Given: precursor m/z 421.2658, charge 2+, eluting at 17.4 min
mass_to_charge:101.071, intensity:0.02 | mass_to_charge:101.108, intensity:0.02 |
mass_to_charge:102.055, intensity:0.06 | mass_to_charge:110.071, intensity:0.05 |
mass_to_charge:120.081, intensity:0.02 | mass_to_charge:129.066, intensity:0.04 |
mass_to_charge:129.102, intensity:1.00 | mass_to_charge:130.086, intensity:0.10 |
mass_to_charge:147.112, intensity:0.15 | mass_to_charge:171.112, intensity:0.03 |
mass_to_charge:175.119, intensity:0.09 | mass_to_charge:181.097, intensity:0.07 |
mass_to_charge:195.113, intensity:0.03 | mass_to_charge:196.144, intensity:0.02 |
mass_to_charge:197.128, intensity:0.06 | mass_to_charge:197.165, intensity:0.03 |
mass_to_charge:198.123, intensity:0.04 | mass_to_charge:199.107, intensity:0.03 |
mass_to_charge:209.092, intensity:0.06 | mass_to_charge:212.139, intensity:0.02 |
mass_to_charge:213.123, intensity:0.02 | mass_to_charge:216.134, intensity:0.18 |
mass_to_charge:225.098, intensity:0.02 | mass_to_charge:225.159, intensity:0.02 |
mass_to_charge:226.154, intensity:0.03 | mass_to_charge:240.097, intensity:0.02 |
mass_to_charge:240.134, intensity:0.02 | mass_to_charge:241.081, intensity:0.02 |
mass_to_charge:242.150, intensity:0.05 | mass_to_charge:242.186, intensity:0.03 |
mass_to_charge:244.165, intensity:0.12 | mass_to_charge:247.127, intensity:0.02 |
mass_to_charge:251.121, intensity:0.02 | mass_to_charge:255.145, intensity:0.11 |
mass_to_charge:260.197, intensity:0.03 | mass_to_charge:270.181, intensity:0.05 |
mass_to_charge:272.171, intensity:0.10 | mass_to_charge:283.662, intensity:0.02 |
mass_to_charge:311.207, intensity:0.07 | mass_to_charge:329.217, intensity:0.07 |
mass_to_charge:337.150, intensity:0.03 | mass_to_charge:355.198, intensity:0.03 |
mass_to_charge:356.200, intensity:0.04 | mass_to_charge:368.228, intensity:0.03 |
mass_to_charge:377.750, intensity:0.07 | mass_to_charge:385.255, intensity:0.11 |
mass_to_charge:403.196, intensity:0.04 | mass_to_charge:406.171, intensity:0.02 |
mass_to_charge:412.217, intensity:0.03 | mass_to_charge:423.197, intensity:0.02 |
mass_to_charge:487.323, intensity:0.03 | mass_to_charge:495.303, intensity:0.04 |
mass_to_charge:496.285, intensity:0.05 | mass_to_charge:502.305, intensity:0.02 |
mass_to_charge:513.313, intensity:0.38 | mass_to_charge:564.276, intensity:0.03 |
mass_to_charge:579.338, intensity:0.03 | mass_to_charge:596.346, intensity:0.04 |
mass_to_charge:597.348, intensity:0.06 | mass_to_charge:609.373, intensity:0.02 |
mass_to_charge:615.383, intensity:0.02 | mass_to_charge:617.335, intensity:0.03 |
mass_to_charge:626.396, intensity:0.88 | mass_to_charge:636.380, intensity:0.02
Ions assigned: y1+ 175.119, y2+ 272.171, y3+ 385.255, y4+ 513.313, y5+ 626.396, y6++ 377.750, b2+ 216.134, b3+ 329.217, y2-NH3+ 255.145, y3-NH3+ 368.228, y4-H2O+ 495.303, y4-NH3+ 496.285, y5-NH3+ 609.373, b2-H2O+ 198.123, b2-NH3+ 199.107, b3-H2O+ 311.207, int. LQ 242.150, int. KL 242.186, immonium Q 101.071, immonium K 101.108
Best candidate: SKLQLPR (prob. 99%)
Molecular formula: C37H68N12O10 | Calculated mass: 840.5181 Da | Share of listed intensity explained: 48% | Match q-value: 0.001 | Source protein: Plasminogen receptor (KT) (PLGRKT, Q9HBL7) | Protein positions: 119-125 | Species: Homo sapiens | Precursor neutral mass: 840.517 Da

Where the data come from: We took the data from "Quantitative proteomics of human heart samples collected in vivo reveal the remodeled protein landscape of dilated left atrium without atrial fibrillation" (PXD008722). Sample: Homo sapiens. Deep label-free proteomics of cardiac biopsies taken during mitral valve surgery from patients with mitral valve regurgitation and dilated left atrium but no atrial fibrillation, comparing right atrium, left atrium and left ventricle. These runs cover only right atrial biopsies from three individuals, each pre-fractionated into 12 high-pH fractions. The sample: material: right atrium biopsy; clinical group: mitral valve regurgitation; fraction: 2. Protein cleavage by trypsin. Peptides were fragmented with HCD and the spectra were recorded on Q Exactive.